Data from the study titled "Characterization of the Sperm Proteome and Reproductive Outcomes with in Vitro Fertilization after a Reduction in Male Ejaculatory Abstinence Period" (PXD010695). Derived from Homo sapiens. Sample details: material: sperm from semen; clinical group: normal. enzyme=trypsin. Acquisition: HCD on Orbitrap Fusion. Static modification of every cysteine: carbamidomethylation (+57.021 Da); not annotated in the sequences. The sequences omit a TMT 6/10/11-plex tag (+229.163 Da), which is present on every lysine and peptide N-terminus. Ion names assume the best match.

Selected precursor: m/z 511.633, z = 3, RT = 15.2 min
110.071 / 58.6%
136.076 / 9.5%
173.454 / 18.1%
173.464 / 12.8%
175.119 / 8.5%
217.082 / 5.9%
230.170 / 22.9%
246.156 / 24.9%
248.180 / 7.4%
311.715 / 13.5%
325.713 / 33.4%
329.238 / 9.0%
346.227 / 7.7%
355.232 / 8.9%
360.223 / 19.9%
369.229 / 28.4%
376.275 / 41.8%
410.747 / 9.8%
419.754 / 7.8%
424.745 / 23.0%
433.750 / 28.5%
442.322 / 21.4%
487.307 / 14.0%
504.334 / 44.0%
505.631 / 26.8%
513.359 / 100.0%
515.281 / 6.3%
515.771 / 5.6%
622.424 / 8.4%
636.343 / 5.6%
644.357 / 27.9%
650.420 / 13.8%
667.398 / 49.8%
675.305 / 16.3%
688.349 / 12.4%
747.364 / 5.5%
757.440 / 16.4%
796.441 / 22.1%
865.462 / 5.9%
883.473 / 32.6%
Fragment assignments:
- y1, 376.275
- y2, 504.334
- y3, 667.398
- y4, 796.441
- y5, 883.473
- b1, 329.238
- b2, 442.322
- b3, 513.359
- b4, 650.420
- b4^2, 325.713
- b5^2, 369.229
- b6^2, 433.750
- b7^2, 515.281
- y2-NH3, 487.307
- y5-H2O, 865.462
- b5-H2O^2, 360.223
- b6-H2O^2, 424.745
- a4, 622.424
- prec-H2O^3, 505.631
- internal SE, 217.082
- imm(H), 110.071
- imm(Y), 136.076
- tag ion, 230.170
Suggested sequence: VIAHSEYQK (confidence 0.99)
Mods: only the fixed ones | Calculated mass: 1531.8764 Da | Explained intensity: 75% | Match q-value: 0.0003 | Source protein: 5-formyltetrahydrofolate cyclo-ligase (MTHFS, P49914) | Residues: 40-48 | Organism: Homo sapiens | Order taken from the database: none